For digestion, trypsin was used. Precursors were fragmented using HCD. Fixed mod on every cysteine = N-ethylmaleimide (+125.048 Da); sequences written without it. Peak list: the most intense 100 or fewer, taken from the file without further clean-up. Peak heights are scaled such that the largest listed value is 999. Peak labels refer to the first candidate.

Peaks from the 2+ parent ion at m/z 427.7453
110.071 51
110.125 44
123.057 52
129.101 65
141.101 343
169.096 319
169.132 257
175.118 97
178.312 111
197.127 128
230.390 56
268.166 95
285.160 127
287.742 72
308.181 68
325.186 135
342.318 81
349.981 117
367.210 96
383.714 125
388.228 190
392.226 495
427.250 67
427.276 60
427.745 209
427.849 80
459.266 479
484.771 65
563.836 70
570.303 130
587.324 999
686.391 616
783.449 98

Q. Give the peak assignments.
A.
ion	m/z
y1	175.118
y4	388.228
y5	459.266
y6	587.324
y7	686.391
y8	783.449
y8++	392.226
b2	169.096
b3	268.166
y6-NH3	570.303
y8-NH3++	383.714
a2	141.101
prec++	427.745
internal PV-CO	169.132
internal PV	197.127
internal PVQ	325.186

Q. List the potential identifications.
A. APVQAAAAR (high)

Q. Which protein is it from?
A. Proteophosphoglycan ppg4 (FGENESH: predicted gene_15.32, A0A0K3CR01, Rhodotorula toruloides), residues 34 to 42.

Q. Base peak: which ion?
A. m/z 587.324 is y6: the last 6 residues (QAAAAR), charge 1+.

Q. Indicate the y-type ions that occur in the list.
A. y1, y4, y5, y6, y7 and y8.

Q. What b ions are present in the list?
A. b2 and b3.